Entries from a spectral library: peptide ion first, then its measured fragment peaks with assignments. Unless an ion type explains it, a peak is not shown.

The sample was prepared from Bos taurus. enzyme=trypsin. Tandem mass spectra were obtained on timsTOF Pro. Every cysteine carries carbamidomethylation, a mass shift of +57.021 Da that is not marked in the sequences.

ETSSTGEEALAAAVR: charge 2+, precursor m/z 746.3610
487.295 23 y5
488.202 12 b5-H2O
600.375 40 y6
622.308 11 y13-H2O 2+
671.417 52 y7
692.269 14 b7
737.353 39 parent-H2O 2+
800.458 100 y8
803.292 18 b8-H2O
892.343 21 b9
929.497 31 y9
986.518 74 y10
1087.571 28 y11
1261.626 18 y13
1317.603 9 b14
Reliability: very high

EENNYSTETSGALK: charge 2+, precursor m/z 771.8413
260.191 5 y2
355.121 6 b3-H2O
373.133 9 b3
388.255 6 y4
469.160 11 b4-H2O
475.282 14 y5
487.172 18 b4
521.193 8 int(ENNY)
576.329 19 y6
632.227 12 b5-H2O
642.798 5 y12 2+
643.300 5 y12 2+ 13C
650.235 25 b5
705.368 15 y7
719.252 5 b6-H2O
763.327 20 parent-NH3 2+
788.404 6 y8-H2O
806.417 52 y8
875.438 12 y9-H2O
893.450 100 y9
1038.496 5 y10-H2O
1056.508 31 y10
1170.550 12 y11
1284.606 12 y12
Reliability: very high